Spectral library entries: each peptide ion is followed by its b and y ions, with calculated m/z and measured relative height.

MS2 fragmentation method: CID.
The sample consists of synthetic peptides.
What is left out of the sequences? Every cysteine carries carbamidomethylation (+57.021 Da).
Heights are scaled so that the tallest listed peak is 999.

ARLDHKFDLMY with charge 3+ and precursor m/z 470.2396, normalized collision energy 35
171.1184 = 2 (b3^2+);
182.0812 = 999 (y1);
228.1455 = 20 (b2);
297.1613 = 69 (b5^2+);
313.1216 = 131 (y2);
341.2296 = 72 (b3);
361.2088 = 83 (b6^2+);
426.2057 = 37 (y3);
434.7430 = 46 (b7^2+);
456.2565 = 172 (b4);
477.2311 = 61 (y7^2+);
492.2565 = 87 (b8^2+);
534.7446 = 29 (y8^2+);
541.2327 = 14 (y4);
548.7985 = 511 (b9^2+);
591.2866 = 10 (y9^2+);
593.3154 = 119 (b5);
669.3372 = 1 (y10^2+);
688.3011 = 15 (y5);
721.4104 = 9 (b6);
816.3961 = 27 (y6);
868.4788 = 3 (b7);
983.5057 = 5 (b8);
1068.4819 = 1 (y8);
1096.5898 = 1 (b9)

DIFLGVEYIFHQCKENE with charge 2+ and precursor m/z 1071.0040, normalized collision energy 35
376.1867 = 184 (b3);
391.1460 = 13 (y3);
489.2708 = 84 (b4);
519.2409 = 193 (y4);
546.2324 = 255 (y8^2+);
546.2922 = 255 (b5);
602.7744 = 19 (y9^2+);
645.3607 = 214 (b6);
667.8426 = 15 (b11^2+);
679.2715 = 274 (y5);
684.3061 = 42 (y10^2+);
748.8274 = 45 (y11^2+);
774.4033 = 219 (b7);
798.3616 = 145 (y12^2+);
807.3301 = 201 (y6);
826.8723 = 322 (y13^2+);
875.9347 = 90 (b14^2+);
883.4143 = 523 (y14^2+);
937.4666 = 420 (b8);
940.4560 = 999 (b15^2+);
944.3890 = 986 (y7);
956.9485 = 811 (y15^2+);
997.4775 = 859 (b16^2+);
1013.4906 = 518 (y16^2+);
1050.5507 = 328 (b9);
1091.4575 = 769 (y8);
1197.6190 = 203 (b10);
1204.5415 = 492 (y9);
1334.6780 = 470 (b11);
1367.6049 = 666 (y10);
1462.7366 = 443 (b12);
1496.6475 = 652 (y11);
1595.7158 = 132 (y12);
1622.7672 = 286 (b13);
1652.7373 = 511 (y13);
1750.8622 = 112 (b14);
1765.8214 = 95 (y14);
1879.9048 = 2 (b15);
1912.8898 = 23 (y15);
1993.9476 = 1 (b16)

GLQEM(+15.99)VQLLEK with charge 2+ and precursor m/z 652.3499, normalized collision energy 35
276.1554 = 243 (y2);
299.1714 = 98 (b3);
365.2289 = 5 (y6^2+);
389.2395 = 371 (y3);
428.2140 = 64 (b4);
438.7466 = 5 (y7^2+);
502.3235 = 528 (y4);
503.2679 = 46 (y8^2+);
567.2972 = 999 (y9^2+);
575.2494 = 184 (b5);
623.8392 = 65 (y10^2+);
630.3821 = 527 (y5);
674.3178 = 260 (b6);
729.4505 = 360 (y6);
802.3763 = 367 (b7);
876.4859 = 267 (y7);
915.4604 = 407 (b8);
1005.5285 = 624 (y8);
1028.5444 = 561 (b9);
1133.5870 = 70 (y9);
1157.5870 = 455 (b10)

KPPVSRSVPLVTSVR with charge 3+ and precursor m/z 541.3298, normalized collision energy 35
175.1190 = 9 (y1);
181.1133 = 5 (y3^2+);
226.1550 = 30 (b2);
231.6372 = 1 (y4^2+);
255.1577 = 2 (b5^2+);
274.1874 = 2 (y2);
281.1714 = 4 (y5^2+);
323.2078 = 2 (b3);
333.2083 = 6 (b6^2+);
361.2194 = 8 (y3);
376.7243 = 8 (b7^2+);
386.2398 = 80 (y7^2+);
422.2762 = 13 (b4);
426.2585 = 67 (b8^2+);
462.2671 = 40 (y4);
474.7849 = 10 (b9^2+);
479.2900 = 4 (y9^2+);
509.3082 = 18 (b5);
531.3269 = 25 (b10^2+);
557.3406 = 5 (y10^2+);
561.3355 = 41 (y5);
580.8611 = 22 (b11^2+);
600.8566 = 24 (y11^2+);
631.3850 = 12 (b12^2+);
650.3908 = 72 (y12^2+);
665.4093 = 7 (b6);
674.4196 = 23 (y6);
698.9172 = 999 (y13^2+);
724.4352 = 24 (b14^2+);
747.4435 = 773 (y14^2+);
752.4413 = 3 (b7);
771.4723 = 73 (y7);
851.5098 = 28 (b8);
870.5407 = 3 (y8);
957.5728 = 4 (y9);
1061.6466 = 1 (b10);
1348.7947 = 1 (b13)